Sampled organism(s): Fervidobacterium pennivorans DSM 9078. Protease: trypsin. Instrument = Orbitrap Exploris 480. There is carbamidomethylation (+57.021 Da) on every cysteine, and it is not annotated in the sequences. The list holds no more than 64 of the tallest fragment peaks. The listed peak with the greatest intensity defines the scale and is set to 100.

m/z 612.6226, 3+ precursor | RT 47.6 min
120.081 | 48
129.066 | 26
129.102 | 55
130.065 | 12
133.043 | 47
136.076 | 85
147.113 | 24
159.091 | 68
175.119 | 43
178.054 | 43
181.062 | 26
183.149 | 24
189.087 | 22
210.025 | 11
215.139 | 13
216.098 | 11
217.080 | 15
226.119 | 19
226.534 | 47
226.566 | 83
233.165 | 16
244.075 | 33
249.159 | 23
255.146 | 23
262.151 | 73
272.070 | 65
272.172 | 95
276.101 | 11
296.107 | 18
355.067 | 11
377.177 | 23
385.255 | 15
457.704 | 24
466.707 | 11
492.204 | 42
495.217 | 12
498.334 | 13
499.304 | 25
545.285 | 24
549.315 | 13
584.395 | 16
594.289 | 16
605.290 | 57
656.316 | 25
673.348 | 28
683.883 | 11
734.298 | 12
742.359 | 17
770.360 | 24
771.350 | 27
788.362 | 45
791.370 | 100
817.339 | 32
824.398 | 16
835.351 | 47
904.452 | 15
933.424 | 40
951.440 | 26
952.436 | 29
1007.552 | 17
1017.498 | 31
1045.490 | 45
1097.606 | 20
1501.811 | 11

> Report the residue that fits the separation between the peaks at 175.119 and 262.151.
Subtraction gives 87.032, which matches the residue mass of serine (S) (87.032).

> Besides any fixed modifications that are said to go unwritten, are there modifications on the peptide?
No, nothing to report.

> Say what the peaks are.
159.091 (Imm-W) | 175.119 (y1) | 189.087 (b2) | 262.151 (y2) | 377.177 (y3) | 457.704 (b9-H2O^2) | 466.707 (b9^2) | 492.204 (y4) | 605.290 (y5) | 791.370 (y6) | 817.339 (b8-H2O) | 835.351 (b8) | 904.452 (y7) | 1017.498 (a10) | 1045.490 (b10)

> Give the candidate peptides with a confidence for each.
TSSNRDSSPIWLDDSR
P(correct): 99%
Close rivals: none

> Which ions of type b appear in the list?
b2, b8, b9 and b10.

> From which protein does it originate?
Dipeptidyl aminopeptidase/acylaminoacyl peptidase (Ferpe_1527, H9UDK2), residues 59 to 74.

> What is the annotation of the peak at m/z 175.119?
mz=175.119; ion=y1; description=the last residue (R), charge 1+

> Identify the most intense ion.
The annotation at m/z 791.370 is y6, which stands for the last 6 residues (WLDDSR), charge 1+.